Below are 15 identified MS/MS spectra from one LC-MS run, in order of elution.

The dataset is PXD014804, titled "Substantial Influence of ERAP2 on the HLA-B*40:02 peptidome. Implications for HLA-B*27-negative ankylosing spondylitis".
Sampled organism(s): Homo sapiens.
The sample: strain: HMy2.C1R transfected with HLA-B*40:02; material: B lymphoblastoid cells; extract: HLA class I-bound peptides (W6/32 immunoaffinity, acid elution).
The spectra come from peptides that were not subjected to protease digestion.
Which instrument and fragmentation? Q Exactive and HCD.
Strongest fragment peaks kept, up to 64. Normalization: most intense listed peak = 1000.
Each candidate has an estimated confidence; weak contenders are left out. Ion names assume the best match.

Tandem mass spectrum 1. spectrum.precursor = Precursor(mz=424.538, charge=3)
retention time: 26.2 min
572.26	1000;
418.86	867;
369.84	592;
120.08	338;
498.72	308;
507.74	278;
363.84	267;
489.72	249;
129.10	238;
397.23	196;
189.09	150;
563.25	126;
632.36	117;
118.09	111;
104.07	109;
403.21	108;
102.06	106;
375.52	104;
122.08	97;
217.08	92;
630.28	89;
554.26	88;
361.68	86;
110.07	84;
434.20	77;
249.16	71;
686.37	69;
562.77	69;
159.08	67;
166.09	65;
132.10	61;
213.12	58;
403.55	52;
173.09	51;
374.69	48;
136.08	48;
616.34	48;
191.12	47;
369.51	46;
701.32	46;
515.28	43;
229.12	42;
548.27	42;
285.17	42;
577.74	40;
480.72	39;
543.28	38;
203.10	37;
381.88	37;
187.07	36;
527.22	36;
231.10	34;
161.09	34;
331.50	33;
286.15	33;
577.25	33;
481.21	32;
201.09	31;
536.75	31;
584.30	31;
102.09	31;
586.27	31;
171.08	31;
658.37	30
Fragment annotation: 166.09 is y1 +F, 361.68 is y5++, 507.74 is y7++ +YE, 572.26 is y8++ +E, 498.72 is y7-H2O++, 563.25 is y8-H2O++, 418.86 is prec-NH3+++, 286.15 is ER internal, 102.06 is imm E, 120.08 is imm F, 136.08 is imm Y
Top hit: KEYERREDF [99%]
Chemical formula: C55H82N16O19
Calculated monoisotopic mass: 1270.5942 Da
Residues whose order the peaks leave open: Y3-E4, R5-D8

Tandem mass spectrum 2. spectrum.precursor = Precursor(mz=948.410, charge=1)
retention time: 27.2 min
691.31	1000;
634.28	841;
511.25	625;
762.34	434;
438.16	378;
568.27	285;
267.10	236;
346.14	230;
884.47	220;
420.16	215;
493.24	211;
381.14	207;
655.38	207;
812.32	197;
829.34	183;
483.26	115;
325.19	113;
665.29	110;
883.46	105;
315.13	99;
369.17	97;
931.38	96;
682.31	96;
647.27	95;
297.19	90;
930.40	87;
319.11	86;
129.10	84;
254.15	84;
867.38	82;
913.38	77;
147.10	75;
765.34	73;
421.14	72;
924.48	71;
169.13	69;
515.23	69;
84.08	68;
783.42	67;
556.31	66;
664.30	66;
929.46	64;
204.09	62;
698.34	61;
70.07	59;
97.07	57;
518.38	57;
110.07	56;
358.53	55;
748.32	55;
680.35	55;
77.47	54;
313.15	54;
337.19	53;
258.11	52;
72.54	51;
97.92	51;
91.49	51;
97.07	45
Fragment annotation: 267.10 is y2 +M[Oxidation]T, 381.14 is y3 +N, 438.16 is y4 +G, 634.28 is y6 +PV, 691.31 is y7 +G, 762.34 is y8 +A, 258.11 is b3 +GEA, 315.13 is b4 +G, 511.25 is b6 +PV, 568.27 is b7 +G, 682.31 is b8 +N, 829.34 is b9 +M[Oxidation], 420.16 is y4-H2O, 493.24 is b6-H2O, 664.30 is b8-H2O, 665.29 is b8-NH3, 765.34 is b9-CH4SO, 812.32 is b9-NH3, 483.26 is a6, 930.40 is prec-H2O, 931.38 is prec-NH3, 254.15 is GPV internal, 319.11 is GNM[Oxidation] internal, 325.19 is AGPV internal, 515.23 is PVGNM[Oxidation] internal, 70.07 is imm P
Top hit: GEAGPVGNM[Oxidation]T [99%]
Chemical formula: C37H61N11O16S
Calculated monoisotopic mass: 947.4018 Da
Protein match: General transcription factor 3C polypeptide 2 (GTF3C2, Q8WUA4)
Location: 12-21
Residues whose order the peaks leave open: G1-E2, P5-V6

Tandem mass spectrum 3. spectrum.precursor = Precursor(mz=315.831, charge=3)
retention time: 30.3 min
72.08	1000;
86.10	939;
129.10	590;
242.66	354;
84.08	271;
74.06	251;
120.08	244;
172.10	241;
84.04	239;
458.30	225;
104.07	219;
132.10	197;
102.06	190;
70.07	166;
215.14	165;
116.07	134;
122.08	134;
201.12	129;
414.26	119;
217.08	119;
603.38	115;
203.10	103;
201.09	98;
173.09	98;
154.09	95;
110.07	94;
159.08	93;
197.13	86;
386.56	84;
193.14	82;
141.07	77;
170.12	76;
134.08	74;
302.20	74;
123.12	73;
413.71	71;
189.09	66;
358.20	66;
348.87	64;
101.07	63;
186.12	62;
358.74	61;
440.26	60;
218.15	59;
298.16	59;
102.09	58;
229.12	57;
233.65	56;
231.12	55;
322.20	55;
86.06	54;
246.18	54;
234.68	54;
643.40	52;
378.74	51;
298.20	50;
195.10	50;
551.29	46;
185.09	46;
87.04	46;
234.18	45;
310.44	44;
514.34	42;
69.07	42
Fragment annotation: 246.18 is y2 +KV, 440.26 is y4 +GH, 358.20 is y6++ +FQ, 551.29 is y5-NH3, 413.71 is y7-H2O++, 74.06 is a1, 203.10 is a2, 72.08 is imm V, 84.04 is imm E-H2O, 84.08 is imm K-NH3, 101.07 is imm Q, 102.06 is imm E, 110.07 is imm H, 120.08 is imm F
Top hit: TEFQGHKV [90%]
Chemical formula: C42H64N12O13
Calculated monoisotopic mass: 944.4716 Da
Protein match: Zinc finger and BTB domain-containing protein 6 (ZBTB6, Q15916)
Location: 42-49
Residues whose order the peaks leave open: T1-E2, F3-Q4, G5-H6, K7-V8

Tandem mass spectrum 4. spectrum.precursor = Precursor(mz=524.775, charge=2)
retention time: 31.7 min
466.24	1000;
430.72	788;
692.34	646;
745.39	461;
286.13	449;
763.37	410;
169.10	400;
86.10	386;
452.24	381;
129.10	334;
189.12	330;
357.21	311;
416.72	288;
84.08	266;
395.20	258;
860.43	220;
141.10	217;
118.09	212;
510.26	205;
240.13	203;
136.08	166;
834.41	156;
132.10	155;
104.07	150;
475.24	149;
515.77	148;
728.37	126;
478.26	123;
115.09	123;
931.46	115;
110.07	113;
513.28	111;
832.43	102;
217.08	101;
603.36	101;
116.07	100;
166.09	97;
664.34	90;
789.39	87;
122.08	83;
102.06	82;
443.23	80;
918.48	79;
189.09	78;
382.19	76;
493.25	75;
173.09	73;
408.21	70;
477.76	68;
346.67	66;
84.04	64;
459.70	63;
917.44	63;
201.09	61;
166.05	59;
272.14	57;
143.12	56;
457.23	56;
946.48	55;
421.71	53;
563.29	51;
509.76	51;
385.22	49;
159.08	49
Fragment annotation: 118.09 is y1 +V, 189.12 is y2 +A, 357.21 is y4 +PA, 272.14 is b2 +RD, 563.29 is b4 +KY, 692.34 is b5 +E, 346.67 is b5++, 789.39 is b6 +P, 395.20 is b6++, 860.43 is b7 +A, 430.72 is b7++, 931.46 is b8 +A, 466.24 is b8++, 421.71 is b7-H2O++, 457.23 is b8-H2O++, 664.34 is a5, 832.43 is a7, 515.77 is prec-H2O++, 240.13 is PAA internal, 84.04 is imm E-H2O, 84.08 is imm K-NH3, 102.06 is imm E, 136.08 is imm Y
Top hit: RDKYEPAAV [99%]
Chemical formula: C46H73N13O15
Calculated monoisotopic mass: 1047.5349 Da
Protein match: Sodium/potassium-transporting ATPase subunit alpha-1 (ATP1A1, P05023)
Location: 7-15
Residues whose order the peaks leave open: R1-D2, K3-Y4

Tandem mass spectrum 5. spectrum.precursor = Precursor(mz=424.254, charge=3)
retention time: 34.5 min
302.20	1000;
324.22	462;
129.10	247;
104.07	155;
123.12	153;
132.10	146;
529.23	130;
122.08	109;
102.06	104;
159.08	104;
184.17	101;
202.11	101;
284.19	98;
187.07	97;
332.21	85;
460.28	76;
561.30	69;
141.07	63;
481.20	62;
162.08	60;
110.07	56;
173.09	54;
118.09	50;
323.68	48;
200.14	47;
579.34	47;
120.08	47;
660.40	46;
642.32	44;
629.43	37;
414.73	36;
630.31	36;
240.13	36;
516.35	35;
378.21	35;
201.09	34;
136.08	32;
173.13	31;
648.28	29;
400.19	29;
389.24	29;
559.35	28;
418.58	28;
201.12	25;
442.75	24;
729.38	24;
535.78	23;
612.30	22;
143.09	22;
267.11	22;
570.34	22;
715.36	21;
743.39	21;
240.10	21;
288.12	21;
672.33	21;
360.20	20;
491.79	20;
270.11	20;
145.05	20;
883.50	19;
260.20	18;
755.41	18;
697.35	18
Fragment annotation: 132.10 is y1 +L, 260.20 is y2 +K, 516.35 is y4 +KQ, 629.43 is y5 +I, 400.19 is b3 +REN, 529.23 is b4 +E, 642.32 is b5 +I, 755.41 is b6 +I, 883.50 is b7 +K, 102.06 is imm E
Top hit: RENEIIKQKL [90%]
Chemical formula: C55H99N17O17
Calculated monoisotopic mass: 1269.7405 Da
Protein match: Chromosome-associated kinesin KIF4A (KIF4A, O95239)
Location: 985-994
Residues whose order the peaks leave open: R1-N3

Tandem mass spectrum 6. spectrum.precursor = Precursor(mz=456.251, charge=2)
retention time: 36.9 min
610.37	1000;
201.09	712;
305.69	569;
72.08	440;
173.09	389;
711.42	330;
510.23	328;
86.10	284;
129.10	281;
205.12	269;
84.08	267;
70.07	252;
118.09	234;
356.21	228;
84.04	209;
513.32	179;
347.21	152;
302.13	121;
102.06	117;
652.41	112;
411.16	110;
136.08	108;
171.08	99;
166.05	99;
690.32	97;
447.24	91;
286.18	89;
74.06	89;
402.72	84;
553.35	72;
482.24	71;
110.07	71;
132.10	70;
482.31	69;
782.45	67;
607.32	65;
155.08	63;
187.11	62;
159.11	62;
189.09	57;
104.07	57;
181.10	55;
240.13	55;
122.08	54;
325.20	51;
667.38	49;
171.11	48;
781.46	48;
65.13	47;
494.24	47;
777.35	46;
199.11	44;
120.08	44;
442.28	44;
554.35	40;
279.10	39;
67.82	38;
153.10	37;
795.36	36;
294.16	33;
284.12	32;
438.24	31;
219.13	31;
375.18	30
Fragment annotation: 132.10 is y1 +L, 286.18 is y3 +PG, 442.28 is y4 +R, 513.32 is y5 +A, 610.37 is y6 +P, 305.69 is y6++, 711.42 is y7 +T, 356.21 is y7++, 201.09 is b2 +AE, 302.13 is b3 +T, 171.11 is y2-H2O, 347.21 is y7-H2O++, 284.12 is b3-H2O, 173.09 is a2, 447.24 is prec-H2O++, 155.08 is PG internal, 181.10 is TP-H2O internal, 199.11 is TP internal, 325.20 is PAR internal, 70.07 is imm P, 74.06 is imm T, 84.04 is imm E-H2O, 86.10 is imm L/I, 102.06 is imm E
Top hit: AETPARPGL [99%]
Chemical formula: C39H66N12O13
Calculated monoisotopic mass: 910.4872 Da
Protein match: SH2B adapter protein 3 (SH2B3, Q9UQQ2)
Location: 170-178
Residues whose order the peaks leave open: A1-E2, P7-G8

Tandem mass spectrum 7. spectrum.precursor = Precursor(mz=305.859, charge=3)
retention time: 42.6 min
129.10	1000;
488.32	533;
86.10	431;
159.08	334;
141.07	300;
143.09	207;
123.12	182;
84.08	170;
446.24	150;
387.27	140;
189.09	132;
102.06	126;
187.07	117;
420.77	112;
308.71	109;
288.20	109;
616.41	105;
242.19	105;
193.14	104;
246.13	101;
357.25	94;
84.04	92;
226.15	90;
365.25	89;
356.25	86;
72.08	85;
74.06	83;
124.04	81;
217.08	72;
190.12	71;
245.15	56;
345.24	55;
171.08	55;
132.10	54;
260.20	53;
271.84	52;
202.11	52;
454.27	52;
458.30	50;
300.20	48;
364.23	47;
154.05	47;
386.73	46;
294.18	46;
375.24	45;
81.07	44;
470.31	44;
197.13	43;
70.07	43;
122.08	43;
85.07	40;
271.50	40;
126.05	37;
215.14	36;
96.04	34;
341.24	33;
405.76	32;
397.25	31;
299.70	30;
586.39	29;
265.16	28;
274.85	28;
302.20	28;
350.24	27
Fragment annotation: 132.10 is y1 +L, 288.20 is y2 +R, 387.27 is y3 +V, 488.32 is y4 +T, 616.41 is y5 +K, 308.71 is y5++, 365.25 is y6++ +L, 187.07 is b2 +GE, 470.31 is y4-H2O, 299.70 is y5-H2O++, 300.20 is y5-NH3++, 356.25 is y6-H2O++, 420.77 is y7-H2O++, 159.08 is a2, 72.08 is imm V, 74.06 is imm T, 84.04 is imm E-H2O, 84.08 is imm K-NH3, 86.10 is imm L/I, 102.06 is imm E
Top hit: GELKTVRL [99%]
Chemical formula: C40H74N12O12
Calculated monoisotopic mass: 914.5549 Da
Protein match: Probable RNA-binding protein 19 (RBM19, Q9Y4C8)
Location: 856-863
Residues whose order the peaks leave open: G1-E2

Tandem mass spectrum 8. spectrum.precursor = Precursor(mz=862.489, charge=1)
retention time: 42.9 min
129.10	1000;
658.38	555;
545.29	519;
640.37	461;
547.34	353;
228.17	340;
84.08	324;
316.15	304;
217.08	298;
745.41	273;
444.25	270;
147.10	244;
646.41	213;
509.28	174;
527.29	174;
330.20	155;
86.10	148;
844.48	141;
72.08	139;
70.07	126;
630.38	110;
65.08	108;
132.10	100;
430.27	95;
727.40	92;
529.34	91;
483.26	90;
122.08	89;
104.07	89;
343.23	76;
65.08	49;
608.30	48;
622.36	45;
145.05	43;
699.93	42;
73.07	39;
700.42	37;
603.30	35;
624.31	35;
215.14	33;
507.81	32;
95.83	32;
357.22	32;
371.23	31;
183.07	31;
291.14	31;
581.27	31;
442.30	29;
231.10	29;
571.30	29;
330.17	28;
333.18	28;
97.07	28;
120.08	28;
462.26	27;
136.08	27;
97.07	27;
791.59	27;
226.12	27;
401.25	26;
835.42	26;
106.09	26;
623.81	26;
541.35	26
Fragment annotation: 547.34 is y5, 646.41 is y6 +V, 217.08 is b2 +SE, 316.15 is b3 +V, 444.25 is b4 +K, 545.29 is b5 +T, 658.38 is b6 +L, 745.41 is b7 +S, 529.34 is y5-H2O, 527.29 is b5-H2O, 640.37 is b6-H2O, 727.40 is b7-H2O, 630.38 is a6, 844.48 is prec-H2O, 215.14 is TL internal, 228.17 is VK internal, 343.23 is KTL internal, 357.22 is EVK internal, 430.27 is KTLS internal, 442.30 is VKTL internal, 72.08 is imm V, 84.08 is imm K-NH3, 86.10 is imm L/I
Top hit: SEVKTLSV [99%]
Chemical formula: C37H67N9O14
Calculated monoisotopic mass: 861.4807 Da
Protein match: Retroelement silencing factor 1 (RESF1, Q9HCM1)
Location: 769-776
Residues whose order the peaks leave open: S1-E2

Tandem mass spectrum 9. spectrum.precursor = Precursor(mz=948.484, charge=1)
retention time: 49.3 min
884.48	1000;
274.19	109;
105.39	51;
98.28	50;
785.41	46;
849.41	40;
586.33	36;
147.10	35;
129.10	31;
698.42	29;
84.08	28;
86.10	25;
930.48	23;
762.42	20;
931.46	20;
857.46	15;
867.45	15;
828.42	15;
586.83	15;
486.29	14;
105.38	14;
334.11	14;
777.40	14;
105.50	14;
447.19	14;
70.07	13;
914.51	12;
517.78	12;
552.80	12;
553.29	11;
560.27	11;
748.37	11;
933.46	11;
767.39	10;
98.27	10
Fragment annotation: 274.19 is y2 +RV, 762.42 is y6, 334.11 is b3 +GEM[Oxidation], 447.19 is b4 +I, 560.27 is b5 +I, 884.48 is prec-CH4SO, 930.48 is prec-H2O, 931.46 is prec-NH3, 86.10 is imm L/I
Top hit: GEM[Oxidation]IIDRV [90%]
Chemical formula: C39H69N11O14S
Calculated monoisotopic mass: 947.4746 Da
Protein match: mRNA-capping enzyme (RNGTT, O60942)
Location: 344-351
Residues whose order the peaks leave open: G1-E2, R7-V8

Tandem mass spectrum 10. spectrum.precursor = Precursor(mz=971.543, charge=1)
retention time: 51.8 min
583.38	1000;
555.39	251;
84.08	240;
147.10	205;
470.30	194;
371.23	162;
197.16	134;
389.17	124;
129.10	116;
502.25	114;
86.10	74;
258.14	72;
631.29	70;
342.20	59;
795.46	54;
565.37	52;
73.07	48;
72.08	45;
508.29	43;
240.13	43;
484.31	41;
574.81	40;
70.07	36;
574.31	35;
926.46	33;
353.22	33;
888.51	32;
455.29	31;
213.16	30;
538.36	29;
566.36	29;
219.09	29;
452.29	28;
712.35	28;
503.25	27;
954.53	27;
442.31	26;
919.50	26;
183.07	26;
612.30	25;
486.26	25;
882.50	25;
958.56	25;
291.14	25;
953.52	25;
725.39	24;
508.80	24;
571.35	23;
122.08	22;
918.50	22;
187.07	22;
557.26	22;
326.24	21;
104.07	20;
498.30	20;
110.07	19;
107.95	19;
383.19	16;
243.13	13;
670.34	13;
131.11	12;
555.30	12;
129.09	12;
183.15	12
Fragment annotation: 389.17 is y4, 502.25 is y5 +I, 258.14 is b2 +KE, 371.23 is b3 +L, 470.30 is b4 +V, 583.38 is b5 +I, 795.46 is b7 +PD, 882.50 is b8 +S, 452.29 is b4-H2O, 565.37 is b5-H2O, 566.36 is b5-NH3, 555.39 is a5, 213.16 is LV internal, 243.13 is EL internal, 326.24 is LVI internal, 342.20 is ELV internal, 455.29 is ELVI internal, 70.07 is imm P, 72.08 is imm V, 84.08 is imm K-NH3, 86.10 is imm L/I
Top hit: KELVIPDSA [99%]
Chemical formula: C43H74N10O15
Calculated monoisotopic mass: 970.5335 Da
Protein match: Ral guanine nucleotide dissociation stimulator-like 1 (RGL1, Q9NZL6)
Location: 706-714
Residues whose order the peaks leave open: K1-E2, P6-D7

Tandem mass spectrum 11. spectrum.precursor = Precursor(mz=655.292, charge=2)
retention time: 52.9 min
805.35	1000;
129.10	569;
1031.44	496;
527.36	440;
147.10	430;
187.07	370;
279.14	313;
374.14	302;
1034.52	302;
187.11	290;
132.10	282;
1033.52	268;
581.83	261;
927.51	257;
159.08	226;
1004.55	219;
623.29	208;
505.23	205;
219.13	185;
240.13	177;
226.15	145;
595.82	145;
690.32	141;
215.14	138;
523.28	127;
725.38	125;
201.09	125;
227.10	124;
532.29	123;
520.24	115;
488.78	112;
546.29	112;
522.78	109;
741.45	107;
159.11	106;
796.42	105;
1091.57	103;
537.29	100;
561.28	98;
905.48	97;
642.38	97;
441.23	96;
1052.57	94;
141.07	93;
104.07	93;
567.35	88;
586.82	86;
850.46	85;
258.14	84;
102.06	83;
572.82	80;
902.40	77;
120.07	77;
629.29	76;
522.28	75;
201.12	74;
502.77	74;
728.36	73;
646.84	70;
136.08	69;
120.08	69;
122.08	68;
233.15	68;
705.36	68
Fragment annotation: 132.10 is y1 +L, 279.14 is y2 +M[Oxidation], 505.23 is y4 +PE, 561.28 is b4, 690.32 is b5 +E, 805.35 is b6 +D, 902.40 is b7 +P, 1031.44 is b8 +E, 215.14 is y2-CH4SO, 441.23 is y4-CH4SO, 623.29 is prec-CH4SO++, 374.14 is PEM[Oxidation] internal, 102.06 is imm E, 120.08 is imm F
Top hit: REFQEDPEM[Oxidation]L [99%]
Chemical formula: C55H84N14O21S
Calculated monoisotopic mass: 1308.5656 Da
Protein match: Dedicator of cytokinesis protein 8 (DOCK8, Q8NF50)
Location: 1614-1623
Residues whose order the peaks leave open: R1-Q4
Another precursor seems to contribute: KEFDGKSLVSVT, charge 2, m/z 655.35; its peaks: 120.07 is y1, 219.13 is y2, 258.14 is b2, 520.24 is b4, 705.36 is b6, 1004.55 is b9, 1052.57 is y10, 1091.57 is b10

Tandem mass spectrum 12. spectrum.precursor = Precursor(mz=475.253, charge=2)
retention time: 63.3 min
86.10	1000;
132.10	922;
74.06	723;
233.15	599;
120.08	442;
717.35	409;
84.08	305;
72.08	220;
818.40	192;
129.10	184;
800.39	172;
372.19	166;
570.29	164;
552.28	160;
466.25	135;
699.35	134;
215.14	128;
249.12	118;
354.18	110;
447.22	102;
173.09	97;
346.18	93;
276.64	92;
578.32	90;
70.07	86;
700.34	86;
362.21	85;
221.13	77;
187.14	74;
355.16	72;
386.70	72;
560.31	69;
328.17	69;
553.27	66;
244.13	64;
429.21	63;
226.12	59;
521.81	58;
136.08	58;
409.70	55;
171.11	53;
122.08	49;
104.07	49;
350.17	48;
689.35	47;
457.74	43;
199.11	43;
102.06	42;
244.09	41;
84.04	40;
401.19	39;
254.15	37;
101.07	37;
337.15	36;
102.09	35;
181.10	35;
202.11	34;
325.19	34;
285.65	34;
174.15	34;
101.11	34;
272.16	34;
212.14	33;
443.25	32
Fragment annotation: 132.10 is y1 +L, 233.15 is y2 +T, 578.32 is y5 +PTF, 244.13 is b2 +KD, 372.19 is b3 +Q, 570.29 is b5 +PT, 285.65 is b5++, 717.35 is b6 +F, 818.40 is b7 +T, 409.70 is b7++, 215.14 is y2-H2O, 362.21 is y3-H2O, 560.31 is y5-H2O, 689.35 is y6-NH3, 226.12 is b2-H2O, 354.18 is b3-H2O, 355.16 is b3-NH3, 552.28 is b5-H2O, 276.64 is b5-H2O++, 699.35 is b6-H2O, 350.17 is b6-H2O++, 800.39 is b7-H2O, 401.19 is b7-NH3++, 101.11 is a1, 466.25 is prec-H2O++, 171.11 is PT-CO internal, 181.10 is PT-H2O internal, 199.11 is PT internal, 221.13 is TF-CO internal, 244.09 is DQ internal, 249.12 is TF internal, 328.17 is PTF-H2O internal, 346.18 is PTF internal, 447.22 is PTFT internal, 70.07 is imm P, 74.06 is imm T, 84.04 is imm Q-NH3, 84.08 is imm K-NH3, 86.10 is imm L/I, 101.07 is imm Q, 120.08 is imm F
Top hit: KDQPTFTL [99%]
Chemical formula: C43H68N10O14
Calculated monoisotopic mass: 948.4916 Da
Protein match: Akirin-1 (AKIRIN1, Q9H9L7)
Location: 127-134
Residues whose order the peaks leave open: K1-D2, P4-T5

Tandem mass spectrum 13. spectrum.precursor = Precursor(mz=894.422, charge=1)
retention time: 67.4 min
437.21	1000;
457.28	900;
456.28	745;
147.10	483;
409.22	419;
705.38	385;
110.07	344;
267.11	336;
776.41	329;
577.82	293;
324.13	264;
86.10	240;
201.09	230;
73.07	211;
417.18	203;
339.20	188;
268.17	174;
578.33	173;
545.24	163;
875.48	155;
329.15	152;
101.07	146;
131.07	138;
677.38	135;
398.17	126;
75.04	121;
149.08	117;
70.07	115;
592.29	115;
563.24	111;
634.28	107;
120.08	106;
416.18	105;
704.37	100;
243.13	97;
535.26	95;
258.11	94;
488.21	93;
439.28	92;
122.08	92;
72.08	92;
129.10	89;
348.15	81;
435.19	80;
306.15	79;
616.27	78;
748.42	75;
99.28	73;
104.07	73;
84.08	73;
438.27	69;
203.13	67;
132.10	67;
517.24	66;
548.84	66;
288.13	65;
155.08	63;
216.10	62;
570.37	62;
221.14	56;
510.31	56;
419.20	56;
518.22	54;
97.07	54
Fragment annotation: 132.10 is y1 +L, 201.09 is b2 +AE, 329.15 is b3 +Q, 416.18 is b4 +S, 563.24 is b5 +F, 634.28 is b6 +A, 243.13 is y2-H2O, 398.17 is b4-H2O, 545.24 is b5-H2O, 616.27 is b6-H2O, 86.10 is imm L/I, 101.07 is imm Q, 120.08 is imm F
Top hit: AEQSFAEL [90%]
Chemical formula: C39H59N9O15
Calculated monoisotopic mass: 893.4131 Da
Protein match: Mitochondrial inner membrane protein OXA1L (OXA1L, Q15070)
Location: 107-114
Residues whose order the peaks leave open: A1-E2

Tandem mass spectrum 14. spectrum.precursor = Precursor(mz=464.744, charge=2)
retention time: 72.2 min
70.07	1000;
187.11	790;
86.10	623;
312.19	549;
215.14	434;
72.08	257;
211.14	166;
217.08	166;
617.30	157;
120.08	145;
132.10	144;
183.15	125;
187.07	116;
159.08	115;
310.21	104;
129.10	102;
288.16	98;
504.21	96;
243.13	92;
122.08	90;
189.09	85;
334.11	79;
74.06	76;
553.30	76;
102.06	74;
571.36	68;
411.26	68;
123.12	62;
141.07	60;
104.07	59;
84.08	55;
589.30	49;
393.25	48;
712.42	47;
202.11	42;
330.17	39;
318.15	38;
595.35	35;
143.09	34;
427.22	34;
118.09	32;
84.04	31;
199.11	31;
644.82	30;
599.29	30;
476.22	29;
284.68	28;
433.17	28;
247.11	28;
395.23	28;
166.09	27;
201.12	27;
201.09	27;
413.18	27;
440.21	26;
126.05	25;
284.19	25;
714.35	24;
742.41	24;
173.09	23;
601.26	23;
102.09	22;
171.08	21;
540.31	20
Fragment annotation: 118.09 is y1 +V, 215.14 is y2 +P, 312.19 is y3 +P, 187.07 is b2 +GE, 334.11 is b3 +M[Oxidation], 433.17 is b4 +V, 504.21 is b5 +A, 617.30 is b6 +L, 714.35 is b7 +P, 440.21 is b5-CH4SO, 553.30 is b6-CH4SO, 159.08 is a2, 589.30 is a6, 183.15 is LP-CO internal, 211.14 is LP internal, 247.11 is M[Oxidation]V internal, 318.15 is M[Oxidation]VA internal, 70.07 is imm P, 72.08 is imm V, 84.04 is imm E-H2O, 86.10 is imm L/I, 102.06 is imm E
Top hit: GEM[Oxidation]VALPPV [99%]
Chemical formula: C41H69N9O13S
Calculated monoisotopic mass: 927.4736 Da
Protein match: Kelch repeat and BTB domain-containing protein 2 (KBTBD2, Q8IY47)
Location: 615-623
Residues whose order the peaks leave open: G1-E2

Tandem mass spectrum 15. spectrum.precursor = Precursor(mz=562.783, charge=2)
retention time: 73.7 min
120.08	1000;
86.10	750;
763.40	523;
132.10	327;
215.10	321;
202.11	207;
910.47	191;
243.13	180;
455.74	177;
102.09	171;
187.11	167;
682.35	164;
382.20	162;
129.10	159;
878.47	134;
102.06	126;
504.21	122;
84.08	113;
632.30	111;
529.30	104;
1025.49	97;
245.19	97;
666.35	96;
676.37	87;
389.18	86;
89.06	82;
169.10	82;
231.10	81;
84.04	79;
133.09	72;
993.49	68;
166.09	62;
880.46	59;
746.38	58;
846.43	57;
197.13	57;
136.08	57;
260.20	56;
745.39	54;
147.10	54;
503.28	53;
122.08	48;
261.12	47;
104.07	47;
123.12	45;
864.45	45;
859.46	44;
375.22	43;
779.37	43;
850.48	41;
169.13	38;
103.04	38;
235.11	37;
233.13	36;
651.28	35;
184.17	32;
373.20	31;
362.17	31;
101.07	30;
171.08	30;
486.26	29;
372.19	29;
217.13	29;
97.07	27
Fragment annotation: 132.10 is y1 +L, 260.20 is y2 +K, 375.22 is y3 +D, 503.28 is y4 +Q, 666.35 is y5 +Y, 763.40 is y6 +P, 382.20 is y6++, 910.47 is y7 +F, 455.74 is y7++, 1025.49 is y8 +D, 215.10 is b2 +VD, 362.17 is b3 +F, 745.39 is y6-H2O, 746.38 is y6-NH3, 373.20 is y6-H2O++, 187.11 is a2, 233.13 is PY-CO internal, 261.12 is PY internal, 372.19 is QDK internal, 389.18 is PYQ internal, 504.21 is PYQD internal, 632.30 is PYQDK internal, 84.04 is imm Q-NH3, 84.08 is imm K-NH3, 86.10 is imm L/I, 101.07 is imm Q, 120.08 is imm F, 136.08 is imm Y
Top hit: VDFPYQDKL [99%]
Chemical formula: C53H77N11O16
Calculated monoisotopic mass: 1123.5550 Da
Protein match: Glutathione-specific gamma-glutamylcyclotransferase 2 (CHAC2, Q8WUX2)
Location: 13-21
Residues whose order the peaks leave open: none